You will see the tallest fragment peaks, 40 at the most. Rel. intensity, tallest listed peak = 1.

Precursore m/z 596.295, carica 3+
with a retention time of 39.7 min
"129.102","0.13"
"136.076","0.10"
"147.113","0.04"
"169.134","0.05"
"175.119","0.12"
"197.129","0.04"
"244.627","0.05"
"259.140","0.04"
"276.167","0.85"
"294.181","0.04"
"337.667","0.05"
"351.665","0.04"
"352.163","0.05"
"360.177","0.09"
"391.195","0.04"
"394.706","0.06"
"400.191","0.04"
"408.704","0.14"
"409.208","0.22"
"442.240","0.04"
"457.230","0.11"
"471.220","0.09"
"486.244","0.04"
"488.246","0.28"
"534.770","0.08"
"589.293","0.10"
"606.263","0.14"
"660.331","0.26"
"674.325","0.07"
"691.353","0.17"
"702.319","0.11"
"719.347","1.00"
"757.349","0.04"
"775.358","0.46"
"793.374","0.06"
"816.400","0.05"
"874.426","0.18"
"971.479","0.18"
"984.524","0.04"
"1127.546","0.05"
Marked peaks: {"175.119": "y1+ +R", "276.167": "y2+ +T", "391.195": "y3+ +D", "488.246": "y4+ +P", "244.627": "y4++", "589.293": "y5+ +T", "660.331": "y6+ +A", "775.358": "y7+ +D", "874.426": "y8+ +V", "971.479": "y9+ +P", "486.244": "y9++", "534.770": "y10++ +P", "442.240": "b4+", "719.347": "b6+ +YN", "360.177": "b6++", "816.400": "b7+ +P", "408.704": "b7++", "457.230": "b8++ +P", "1127.546": "b10+ +VD", "259.140": "y2-NH3+", "471.220": "y4-NH3+", "757.349": "y7-H2O+", "702.319": "b6-NH3+", "351.665": "b6-NH3++", "400.191": "b7-NH3++", "691.353": "a6+", "169.134": "int. PV-CO", "197.129": "int. PV", "294.181": "int. PPV", "409.208": "int. PPVD", "136.076": "imm. Y"}
Putative peptide: LGDRYNPPVDATPDTR [0.99]
PTMs: none
Calculated monoisotopic mass: 1785.8646 Da
Intensity explained: 89%
Backbone bonds with an ion: 11 of 15
Taxon: Homo sapiens
Observed mass: 1785.863 Da

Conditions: The origin of the sample is Homo sapiens. Conditions of this sample: clinical group: histologically normal; time: fetal; material: liver; extract: basic reversed-phase peptide fractionation; method: basic reversed-phase fractionation, LTQ Orbitrap Elite; fraction: 24. Digestion was done with trypsin. Peptides were fragmented with HCD.